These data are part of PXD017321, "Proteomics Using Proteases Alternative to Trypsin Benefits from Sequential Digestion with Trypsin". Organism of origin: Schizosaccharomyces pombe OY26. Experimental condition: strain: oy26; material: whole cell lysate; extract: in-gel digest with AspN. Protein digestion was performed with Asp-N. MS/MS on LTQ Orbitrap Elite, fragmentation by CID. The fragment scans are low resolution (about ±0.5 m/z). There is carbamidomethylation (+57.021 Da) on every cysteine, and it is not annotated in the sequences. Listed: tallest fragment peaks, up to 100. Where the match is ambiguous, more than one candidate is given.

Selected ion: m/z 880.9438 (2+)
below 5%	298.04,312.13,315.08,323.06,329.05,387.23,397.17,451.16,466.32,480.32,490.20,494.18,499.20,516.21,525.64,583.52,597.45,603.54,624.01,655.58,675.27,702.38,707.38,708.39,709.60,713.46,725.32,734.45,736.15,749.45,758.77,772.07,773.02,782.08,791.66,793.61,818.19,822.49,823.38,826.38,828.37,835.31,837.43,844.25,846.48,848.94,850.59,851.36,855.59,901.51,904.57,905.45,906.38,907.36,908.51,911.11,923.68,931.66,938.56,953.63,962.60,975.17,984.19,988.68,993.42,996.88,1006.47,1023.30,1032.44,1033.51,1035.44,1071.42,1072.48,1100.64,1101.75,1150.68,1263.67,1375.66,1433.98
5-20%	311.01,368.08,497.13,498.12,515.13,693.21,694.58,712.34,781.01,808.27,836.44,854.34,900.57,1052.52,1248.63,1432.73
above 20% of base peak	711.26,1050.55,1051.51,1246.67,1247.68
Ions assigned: {"311.01": "b3-H2O", "329.05": "b3", "368.08": "b4-H2O", "397.17": "y3", "497.13": "b5-H2O", "515.13": "b5", "516.21": "b5 M+1", "693.21": "b7-H2O", "711.26": "b7", "712.34": "b7 M+1", "725.32": "y6", "808.27": "b8", "836.44": "y7-H2O", "854.34": "y7", "1032.44": "y9-H2O", "1050.55": "y9", "1051.51": "y9 M+1", "1246.67": "y11", "1247.68": "y11 M+1", "1375.66": "y12", "1432.73": "y13"}
Candidate peptides: {"EAQGEPVPVEQVTHLQ": "near certain, 99%"}
Mods: none | Calculated monoisotopic mass: 1759.8741 Da | Bonds covered: 8 of 15 | Peptide ends: one end was not made by the enzyme | Order taken from the database: E1-Q3, P6-V7, Q11-T13, H14-Q16